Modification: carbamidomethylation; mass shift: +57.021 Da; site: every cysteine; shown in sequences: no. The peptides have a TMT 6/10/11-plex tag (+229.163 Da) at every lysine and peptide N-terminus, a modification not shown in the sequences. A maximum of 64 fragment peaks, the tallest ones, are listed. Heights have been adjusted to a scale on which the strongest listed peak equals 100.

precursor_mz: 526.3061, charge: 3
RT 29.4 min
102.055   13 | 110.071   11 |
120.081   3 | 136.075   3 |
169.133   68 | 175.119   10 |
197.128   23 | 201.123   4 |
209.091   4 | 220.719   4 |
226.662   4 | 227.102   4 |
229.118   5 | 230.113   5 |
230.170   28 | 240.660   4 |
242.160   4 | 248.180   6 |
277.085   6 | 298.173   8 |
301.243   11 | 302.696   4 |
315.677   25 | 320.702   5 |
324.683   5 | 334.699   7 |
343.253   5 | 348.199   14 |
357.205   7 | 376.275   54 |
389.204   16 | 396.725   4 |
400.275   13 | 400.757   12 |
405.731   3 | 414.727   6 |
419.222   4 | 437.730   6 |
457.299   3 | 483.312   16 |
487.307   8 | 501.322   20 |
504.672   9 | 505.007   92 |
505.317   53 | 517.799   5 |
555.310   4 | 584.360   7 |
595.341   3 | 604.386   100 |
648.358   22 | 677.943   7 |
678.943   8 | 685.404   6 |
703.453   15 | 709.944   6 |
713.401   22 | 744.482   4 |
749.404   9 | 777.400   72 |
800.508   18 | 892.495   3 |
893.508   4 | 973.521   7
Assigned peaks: y(1) (376.275), y(2) (505.317), y(3) (604.386), y(3)^2 (302.696), y(4) (703.453), y(5) (800.508), y(5)^2 (400.757), b(2) (400.275), b(3) (501.322), b(4) (648.358), b(5) (777.400), b(7) (973.521), y(2)-H2O (487.307), b(3)-H2O (483.312), b(4)-CH4SO (584.360), b(5)-CH4SO (713.401), a(5) (749.404), int PV-CO (169.133), int PV (197.128), int VE-CO (201.123), int EP-H2O (209.091), int EP (227.102), int VE (229.118), int M(+15.99)E (277.085), Imm-E (102.055), intact tag (230.170)
Putative peptide: GITM(+15.99)EPVVEK
Conf.: high, 99%
Formula: C64[13C]8H123N13[15N]2O21S
Calculated monoisotopic mass: 1575.8948 Da
Explained intensity: 64%
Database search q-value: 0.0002
Protein match: Uncharacterized protein (DQK91_05520, A0A6P1ZLS7)
Precursor neutral mass: 1575.896 Da

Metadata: Origin (species): Oceanidesulfovibrio marinus. Experimental condition: run type: fraction series; strain: CS1; material: cells. The protein sample was treated with trypsin for digestion. MS/MS on Q Exactive Plus, fragmentation by HCD.